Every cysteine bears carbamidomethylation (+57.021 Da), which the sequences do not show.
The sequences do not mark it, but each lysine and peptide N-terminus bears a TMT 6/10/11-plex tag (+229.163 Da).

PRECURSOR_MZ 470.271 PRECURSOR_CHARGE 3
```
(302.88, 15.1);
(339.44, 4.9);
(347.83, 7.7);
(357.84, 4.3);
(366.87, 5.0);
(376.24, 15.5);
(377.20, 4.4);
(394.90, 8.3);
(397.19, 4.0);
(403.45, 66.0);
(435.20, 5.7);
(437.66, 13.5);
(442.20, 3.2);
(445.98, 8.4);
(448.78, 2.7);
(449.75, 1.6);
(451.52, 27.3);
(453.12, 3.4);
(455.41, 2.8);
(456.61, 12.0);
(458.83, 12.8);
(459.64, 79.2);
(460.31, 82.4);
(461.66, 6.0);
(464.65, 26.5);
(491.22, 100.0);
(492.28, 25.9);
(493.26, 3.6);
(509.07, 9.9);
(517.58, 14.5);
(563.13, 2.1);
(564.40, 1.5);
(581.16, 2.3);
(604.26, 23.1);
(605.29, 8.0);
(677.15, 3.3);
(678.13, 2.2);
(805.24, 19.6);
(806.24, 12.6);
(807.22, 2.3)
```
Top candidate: FWNQLDK
Confidence: secure, 99%
Molecular formula: C61[13C]8H103N13[15N]2O16
Theoretical neutral mass: 1407.7916 Da
Share of listed intensity explained: 60%
Species: Mus musculus
Interpreted peaks: 376.24 [y1] | 491.22 [y2] | 604.26 [y3] | 302.88 [y3++] | 366.87 [y4++] | 563.13 [b2] | 677.15 [b3] | 805.24 [b4] | 403.45 [b4++] | 459.64 [b5++] | 517.58 [b6++] | 492.28 [y2 13C] | 605.29 [y3 13C] | 806.24 [b4 13C]

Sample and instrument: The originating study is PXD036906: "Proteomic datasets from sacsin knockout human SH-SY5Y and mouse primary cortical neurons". Organism: Mus musculus. The protease here was trypsin. Method used for fragmentation: CID. The fragment scans are low resolution (about ±0.5 m/z).